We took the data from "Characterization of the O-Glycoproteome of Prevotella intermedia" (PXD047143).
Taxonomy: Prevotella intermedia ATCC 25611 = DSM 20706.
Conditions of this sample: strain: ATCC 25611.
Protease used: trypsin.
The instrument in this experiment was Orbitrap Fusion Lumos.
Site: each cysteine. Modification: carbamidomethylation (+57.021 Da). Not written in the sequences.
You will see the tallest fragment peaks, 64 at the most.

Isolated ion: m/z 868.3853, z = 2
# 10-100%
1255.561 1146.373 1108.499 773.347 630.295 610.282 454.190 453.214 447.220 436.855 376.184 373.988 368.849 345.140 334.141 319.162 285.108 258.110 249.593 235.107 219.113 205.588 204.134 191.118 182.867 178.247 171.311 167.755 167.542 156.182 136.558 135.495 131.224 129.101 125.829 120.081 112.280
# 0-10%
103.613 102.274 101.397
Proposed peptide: FADFFSTFYYAGN(+0.98)GK (confident, 98%)
PTMs: deamidation on N13 | Elemental formula: C85H106N16O24 | Share of listed intensity explained: 55% | Cleavages seen: 10 of 14
Peak identities: 204.13 y2 | 319.16 y3 | 376.18 y4 | 447.22 y5 | 610.28 y6 | 773.35 y7 | 1108.50 y10 | 1255.56 y11 | 219.11 b2 | 334.14 b3 | 129.10 y1-H2O | 191.12 a2 | 235.11 FS internal | 120.08 immonium F